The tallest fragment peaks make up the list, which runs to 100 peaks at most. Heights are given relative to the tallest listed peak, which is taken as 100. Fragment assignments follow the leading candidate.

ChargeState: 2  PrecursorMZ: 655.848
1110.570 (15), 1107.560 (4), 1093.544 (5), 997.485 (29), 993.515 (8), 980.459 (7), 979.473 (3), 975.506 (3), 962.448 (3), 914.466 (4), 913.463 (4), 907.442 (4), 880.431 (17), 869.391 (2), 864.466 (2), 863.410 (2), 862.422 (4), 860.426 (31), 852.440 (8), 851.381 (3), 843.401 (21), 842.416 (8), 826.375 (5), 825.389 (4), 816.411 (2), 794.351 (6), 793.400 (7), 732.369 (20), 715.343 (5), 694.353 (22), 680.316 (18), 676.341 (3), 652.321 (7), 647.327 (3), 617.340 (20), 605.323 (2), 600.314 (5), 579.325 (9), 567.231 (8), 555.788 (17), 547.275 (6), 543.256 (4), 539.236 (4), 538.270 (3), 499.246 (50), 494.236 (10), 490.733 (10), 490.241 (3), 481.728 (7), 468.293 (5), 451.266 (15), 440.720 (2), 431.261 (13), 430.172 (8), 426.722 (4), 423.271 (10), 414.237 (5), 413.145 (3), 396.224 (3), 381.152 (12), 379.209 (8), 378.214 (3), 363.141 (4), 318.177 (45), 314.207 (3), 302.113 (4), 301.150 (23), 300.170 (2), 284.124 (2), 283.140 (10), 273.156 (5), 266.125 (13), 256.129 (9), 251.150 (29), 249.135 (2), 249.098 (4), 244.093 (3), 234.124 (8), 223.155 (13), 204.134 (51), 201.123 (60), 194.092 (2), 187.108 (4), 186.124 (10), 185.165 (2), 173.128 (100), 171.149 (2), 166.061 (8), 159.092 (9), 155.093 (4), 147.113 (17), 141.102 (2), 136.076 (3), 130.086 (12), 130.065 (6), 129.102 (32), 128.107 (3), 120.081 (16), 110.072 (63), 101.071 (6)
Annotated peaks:
mz,ion
147.11,y1+
204.13,y2+
318.18,y3+
431.26,y4+
617.34,y5+
732.37,y6+
860.43,y7+
997.49,y8+
499.25,y8++
1110.57,y9+
555.79,y9++
605.32,y10++
201.12,b2+
314.21,b3+
451.27,b4+
579.33,b5+
694.35,b6+
880.43,b7+
440.72,b7++
993.52,b8+
1107.56,b9+
129.10,y1-H2O+
130.09,y1-NH3+
186.12,y2-H2O+
187.11,y2-NH3+
301.15,y3-NH3+
414.24,y4-NH3+
600.31,y5-NH3+
715.34,y6-NH3+
842.42,y7-H2O+
843.40,y7-NH3+
979.47,y8-H2O+
980.46,y8-NH3+
490.24,y8-H2O++
490.73,y8-NH3++
1093.54,y9-NH3+
547.28,y9-NH3++
676.34,b6-H2O+
862.42,b7-H2O+
863.41,b7-NH3+
975.51,b8-H2O+
173.13,a2+
423.27,a4+
852.44,a7+
647.33,p-NH3++
223.16,LH-CO internal
244.09,QD internal
251.15,LH internal
266.13,HQ internal
300.17,WL internal
302.11,DW internal
379.21,LHQ internal
381.15,HQD internal
430.17,QDW internal
494.24,LHQD internal
543.26,QDWL internal
567.23,HQDW internal
101.07,imm. Q
110.07,imm. H
159.09,imm. W
First choice: TVLHQDWLNGK, probability 99%
Chemical formula: C59H91N17O17 | Calculated mass: 1309.6779 Da | Bonds covered: 10 of 10 | Precursor neutral mass: 1309.681 Da | Residues the ladder does not order: none

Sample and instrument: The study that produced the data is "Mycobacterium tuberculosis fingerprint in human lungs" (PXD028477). Organisms in this study: Homo sapiens and Mycobacterium tuberculosis H37Rv. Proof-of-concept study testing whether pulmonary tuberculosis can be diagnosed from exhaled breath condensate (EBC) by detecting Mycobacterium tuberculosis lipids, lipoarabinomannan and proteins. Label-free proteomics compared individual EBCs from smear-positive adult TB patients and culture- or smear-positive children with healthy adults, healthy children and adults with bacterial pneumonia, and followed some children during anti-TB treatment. Recorded for this sample: material: exhaled breath condensate; extract: total protein, trypsin digest. Digested with trypsin. Instrument: Q Exactive HF-X.